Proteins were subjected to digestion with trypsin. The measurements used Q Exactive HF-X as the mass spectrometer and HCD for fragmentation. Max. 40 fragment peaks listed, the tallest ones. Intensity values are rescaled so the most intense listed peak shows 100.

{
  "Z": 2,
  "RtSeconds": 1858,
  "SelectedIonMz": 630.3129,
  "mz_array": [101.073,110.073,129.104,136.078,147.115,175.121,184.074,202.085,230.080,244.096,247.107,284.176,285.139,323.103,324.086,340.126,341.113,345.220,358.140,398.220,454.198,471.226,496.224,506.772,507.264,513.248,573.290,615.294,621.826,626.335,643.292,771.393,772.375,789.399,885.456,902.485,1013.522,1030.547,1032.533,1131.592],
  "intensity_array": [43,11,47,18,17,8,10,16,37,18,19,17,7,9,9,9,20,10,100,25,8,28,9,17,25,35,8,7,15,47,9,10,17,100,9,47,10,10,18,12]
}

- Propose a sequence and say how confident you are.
  NDQLYIDNHK
Estimated probability: 0.99

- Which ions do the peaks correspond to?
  [(101.073, "imm. Q"), (110.073, "imm. H"), (129.104, "y1-H2O"), (136.078, "imm. Y"), (147.115, "y1"), (202.085, "a2"), (230.080, "b2"), (244.096, "int(DQ)"), (284.176, "y2"), (340.126, "b3-H2O"), (341.113, "b3-NH3"), (358.140, "b3"), (398.220, "y3"), (454.198, "b4-NH3"), (471.226, "b4"), (496.224, "y4-NH3"), (506.772, "y8-H2O^2"), (507.264, "y8-NH3^2"), (513.248, "y4"), (573.290, "y9^2"), (626.335, "y5"), (771.393, "y6-H2O"), (772.375, "y6-NH3"), (789.399, "y6"), (885.456, "y7-NH3"), (902.485, "y7"), (1013.522, "y8-NH3"), (1030.547, "y8")]

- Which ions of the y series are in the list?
  y1, y2, y3, y4, y5, y6, y7, y8 and y9.

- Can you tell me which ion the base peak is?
  m/z 789.399 represents y6, namely the last 6 residues (YIDNHK), charge 1+.